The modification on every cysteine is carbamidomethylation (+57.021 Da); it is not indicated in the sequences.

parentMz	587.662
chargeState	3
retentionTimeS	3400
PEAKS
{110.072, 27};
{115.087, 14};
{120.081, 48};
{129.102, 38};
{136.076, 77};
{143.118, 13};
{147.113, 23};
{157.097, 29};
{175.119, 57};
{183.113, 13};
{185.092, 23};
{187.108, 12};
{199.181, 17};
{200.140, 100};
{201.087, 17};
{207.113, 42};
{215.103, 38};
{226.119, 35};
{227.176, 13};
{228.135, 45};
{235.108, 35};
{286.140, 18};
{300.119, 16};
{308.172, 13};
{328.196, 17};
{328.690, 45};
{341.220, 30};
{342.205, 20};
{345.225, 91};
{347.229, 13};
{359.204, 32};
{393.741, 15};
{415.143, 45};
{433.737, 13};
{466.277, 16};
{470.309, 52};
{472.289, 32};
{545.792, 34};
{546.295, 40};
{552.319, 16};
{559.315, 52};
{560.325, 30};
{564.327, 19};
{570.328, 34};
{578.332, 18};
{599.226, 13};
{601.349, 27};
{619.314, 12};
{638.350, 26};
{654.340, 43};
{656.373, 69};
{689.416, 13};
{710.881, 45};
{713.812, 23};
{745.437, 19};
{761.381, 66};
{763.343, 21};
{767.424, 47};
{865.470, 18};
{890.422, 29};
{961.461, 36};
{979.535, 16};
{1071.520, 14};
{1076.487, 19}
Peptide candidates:
1. NLLLAEQGSTHHITVK - high
Chemical formula: C77H129N23O24 | Calculated mass: 1759.9581 Da | Intensity explained: 23% | Bonds covered: 6 of 15 | Source protein: Desmoplakin (Dsp, E9Q557) | Neutral mass: 1759.964 Da | Stretches of unproven order: N1-L2, A5-Q7, G8-I13, T14-V15
Fragment matches:
147.11: y1
347.23: y3
979.54: y9
654.34: y12^2
710.88: y13^2
767.42: y14^2
228.14: b2
341.22: b3
129.10: y1-18
359.20: y6-17^2
200.14: a2
110.07: Imm-H
Probable second peptide in the scan: GLHKQPGFPQPSPSDDPSLSPR, charge 4, m/z 586.80; its peaks: y1 175.12, b3 308.17, y4 472.29, b5 564.33, y6 656.37, b8 865.47

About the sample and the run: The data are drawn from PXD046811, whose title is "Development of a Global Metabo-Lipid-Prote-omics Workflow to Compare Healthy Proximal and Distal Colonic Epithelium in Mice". The specimen is from Mus musculus. Proximal and distal colonic epithelium of healthy wild-type mice were compared using a combined metabolomics, lipidomics and proteomics workflow. Each colon region was sampled from four mice in three biopsies each. The proteomics data are label-free. The sample: genotype: wild type; health: healthy. Digestion was done with trypsin. MS/MS on Q Exactive HF-X, fragmentation by HCD.